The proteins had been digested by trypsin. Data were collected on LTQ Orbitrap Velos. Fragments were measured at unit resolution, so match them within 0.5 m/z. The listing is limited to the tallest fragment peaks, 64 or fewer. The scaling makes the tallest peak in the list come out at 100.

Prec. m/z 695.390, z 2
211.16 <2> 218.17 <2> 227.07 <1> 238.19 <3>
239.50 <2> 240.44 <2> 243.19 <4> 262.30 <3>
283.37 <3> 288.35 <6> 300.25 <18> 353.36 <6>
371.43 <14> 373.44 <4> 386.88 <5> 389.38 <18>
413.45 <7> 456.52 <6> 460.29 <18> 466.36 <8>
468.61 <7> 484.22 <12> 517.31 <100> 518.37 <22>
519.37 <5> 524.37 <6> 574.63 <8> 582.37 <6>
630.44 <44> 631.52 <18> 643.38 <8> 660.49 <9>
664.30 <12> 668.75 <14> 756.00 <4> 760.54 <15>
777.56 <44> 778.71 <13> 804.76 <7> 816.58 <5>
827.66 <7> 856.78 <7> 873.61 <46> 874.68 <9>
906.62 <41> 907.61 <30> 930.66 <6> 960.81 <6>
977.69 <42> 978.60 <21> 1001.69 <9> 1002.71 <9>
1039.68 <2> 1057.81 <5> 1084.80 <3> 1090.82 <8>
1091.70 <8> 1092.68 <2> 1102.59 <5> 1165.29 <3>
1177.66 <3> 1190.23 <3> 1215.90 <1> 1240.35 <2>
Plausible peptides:
  LGELAEFLGATLR (confident, 99%)
PTMs: none; Matched intensity: 76%; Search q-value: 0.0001; Measured neutral mass: 1388.765 Da; Order not shown by the fragments: L1-E3, L12-R13
Peak labels: 288.35: y_2 | 300.25: b_3 | 371.43: y_3-H2O | 389.38: y_3 | 413.45: b_4 | 456.52: a_5 | 460.29: y_4 | 466.36: b_5-H2O | 484.22: b_5 | 517.31: y_5 | 518.37: y_5 iso1 | 630.44: y_6 | 631.52: y_6 iso1 | 760.54: b_7 | 777.56: y_7 | 778.71: y_7 iso1 | 873.61: b_8 | 874.68: b_8 iso1 | 906.62: y_8 | 907.61: y_8 iso1 | 930.66: b_9 | 977.69: y_9 | 978.60: y_9 iso1 | 1001.69: b_10 | 1084.80: b_11-H2O | 1090.82: y_10 | 1102.59: b_11